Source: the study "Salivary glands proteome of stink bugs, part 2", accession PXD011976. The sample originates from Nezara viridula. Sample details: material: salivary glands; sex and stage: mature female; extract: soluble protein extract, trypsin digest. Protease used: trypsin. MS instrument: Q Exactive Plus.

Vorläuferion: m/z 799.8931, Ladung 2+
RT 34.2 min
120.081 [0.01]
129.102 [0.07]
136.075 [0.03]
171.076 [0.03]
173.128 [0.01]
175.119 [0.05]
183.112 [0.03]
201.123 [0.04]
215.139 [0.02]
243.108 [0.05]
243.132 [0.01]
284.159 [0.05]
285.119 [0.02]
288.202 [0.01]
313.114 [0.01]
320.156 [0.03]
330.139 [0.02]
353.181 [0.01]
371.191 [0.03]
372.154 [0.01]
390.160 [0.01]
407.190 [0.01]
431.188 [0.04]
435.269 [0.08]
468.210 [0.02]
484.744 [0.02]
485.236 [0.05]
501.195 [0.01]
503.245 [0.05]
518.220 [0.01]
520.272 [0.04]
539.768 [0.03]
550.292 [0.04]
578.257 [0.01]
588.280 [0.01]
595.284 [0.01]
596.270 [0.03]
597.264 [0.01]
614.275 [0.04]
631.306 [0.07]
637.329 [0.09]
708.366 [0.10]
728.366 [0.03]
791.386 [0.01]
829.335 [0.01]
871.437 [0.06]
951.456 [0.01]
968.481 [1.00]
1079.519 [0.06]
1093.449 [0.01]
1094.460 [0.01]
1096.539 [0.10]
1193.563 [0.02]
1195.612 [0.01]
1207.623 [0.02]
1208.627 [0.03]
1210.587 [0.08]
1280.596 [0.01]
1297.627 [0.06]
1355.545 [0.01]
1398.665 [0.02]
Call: LSTSNQPYASDFLR, probability 0.99
PTMs: none
Molecular formula: C70H107N19O24
Calculated monoisotopic mass: 1597.7736 Da
Precursor error: -1.2 ppm
Explained intensity: 82%
Bond coverage: 12 of 13
Protein's organism: Nezara viridula
Precursor neutral mass: 1597.772 Da
Fragment assignments: Imm-F 120.081, Imm-Y 136.075, a2 173.128, y1 175.119, b2-H2O 183.112, b2 201.123, internal NQ 243.108, b3-H2O 284.159, y2 288.202, internal SNQ 330.139, b4-H2O 371.191, internal STSN 390.160, internal TSNQ 431.188, y3 435.269, y8^2+ 484.744, b5-H2O 485.236, b5 503.245, y9-H2O^2+ 539.768, y4 550.292, b6-NH3 614.275, b6 631.306, y5 637.329, y6 708.366, precursor-NH3^2+ 791.386, y7 871.437, y8-NH3 951.456, y8 968.481, y9-NH3 1079.519, y9 1096.539, y10-NH3 1193.563, y10 1210.587, y11-NH3 1280.596, y11 1297.627, y12 1398.665